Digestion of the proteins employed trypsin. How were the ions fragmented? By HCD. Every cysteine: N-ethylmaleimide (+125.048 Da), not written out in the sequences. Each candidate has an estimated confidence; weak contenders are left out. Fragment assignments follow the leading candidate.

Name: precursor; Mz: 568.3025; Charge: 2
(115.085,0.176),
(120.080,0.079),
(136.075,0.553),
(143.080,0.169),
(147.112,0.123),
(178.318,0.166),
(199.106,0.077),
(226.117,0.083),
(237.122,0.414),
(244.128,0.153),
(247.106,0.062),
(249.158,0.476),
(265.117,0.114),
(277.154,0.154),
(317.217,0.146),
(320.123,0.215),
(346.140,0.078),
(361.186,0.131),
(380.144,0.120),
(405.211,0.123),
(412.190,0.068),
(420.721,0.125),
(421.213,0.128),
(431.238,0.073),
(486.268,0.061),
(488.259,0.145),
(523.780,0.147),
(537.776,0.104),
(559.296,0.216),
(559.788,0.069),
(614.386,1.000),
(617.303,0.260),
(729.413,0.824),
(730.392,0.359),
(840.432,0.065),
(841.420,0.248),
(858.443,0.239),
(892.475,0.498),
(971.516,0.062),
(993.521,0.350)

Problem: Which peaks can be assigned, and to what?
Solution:
- y1, 147.112
- y3, 317.217
- y6, 614.386
- y7, 729.413
- y8, 892.475
- y9, 993.521
- b2, 143.080
- b3, 244.128
- y9-H2O^2, 488.259
- y10-H2O^2, 523.780
- b3-H2O, 226.117
- a2, 115.085
- precursor-H2O^2, 559.296
- precursor-NH3^2, 559.788
- internal-PT, 199.106
- internal-TY-CO, 237.122
- internal-TY-H2O, 247.106
- internal-TY, 265.117
- internal-TYD, 380.144
- imm(Y), 136.075

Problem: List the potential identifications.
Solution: AATYDPTVGLK [firm]

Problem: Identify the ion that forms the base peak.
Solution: The m/z 614.386 peak is y6, meaning the last 6 residues (PTVGLK), charge 1+.

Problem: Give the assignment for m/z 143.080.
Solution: Ion b2 is the peak at m/z 143.080: the first 2 residues (AA), charge 1+.

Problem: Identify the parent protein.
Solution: sphingolipid C(9)-methyltransferase (Rt10032_c09g3830, A0A511KHG2, Rhodotorula toruloides), residues 9 to 19; number of other genes with the same peptide: 3.

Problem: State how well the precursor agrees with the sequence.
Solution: We calculate m/z 568.3033, so the error is -1.4 ppm.